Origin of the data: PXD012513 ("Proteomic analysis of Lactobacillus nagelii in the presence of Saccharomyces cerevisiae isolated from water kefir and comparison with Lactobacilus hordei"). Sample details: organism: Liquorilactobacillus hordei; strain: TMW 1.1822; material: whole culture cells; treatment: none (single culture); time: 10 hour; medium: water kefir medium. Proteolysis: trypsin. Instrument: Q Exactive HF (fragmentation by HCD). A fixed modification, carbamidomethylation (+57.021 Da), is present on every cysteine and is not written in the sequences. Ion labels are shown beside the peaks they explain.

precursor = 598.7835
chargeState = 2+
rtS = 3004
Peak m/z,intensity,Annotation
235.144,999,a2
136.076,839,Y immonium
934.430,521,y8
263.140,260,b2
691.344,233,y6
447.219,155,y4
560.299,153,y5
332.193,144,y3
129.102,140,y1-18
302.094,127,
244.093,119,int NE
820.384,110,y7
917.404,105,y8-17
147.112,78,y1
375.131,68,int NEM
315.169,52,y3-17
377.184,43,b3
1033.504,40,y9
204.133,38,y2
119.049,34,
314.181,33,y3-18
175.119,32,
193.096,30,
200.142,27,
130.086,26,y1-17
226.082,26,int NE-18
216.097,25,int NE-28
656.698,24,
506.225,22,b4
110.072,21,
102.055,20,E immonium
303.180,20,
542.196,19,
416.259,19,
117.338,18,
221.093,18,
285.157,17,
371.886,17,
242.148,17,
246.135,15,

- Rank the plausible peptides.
  YVNEMLDQGK
Match probability: 99%

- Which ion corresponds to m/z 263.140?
  You are looking at b2 at m/z 263.140, which corresponds to the first 2 residues (YV), charge 1+.

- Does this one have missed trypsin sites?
  The peptide contains none.

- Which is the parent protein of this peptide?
  Guanylate kinase (gmk, A0A3Q8CCJ7, Liquorilactobacillus hordei), residues 88 to 97.

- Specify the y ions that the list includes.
  y1, y2, y3, y4, y5, y6, y7, y8 and y9.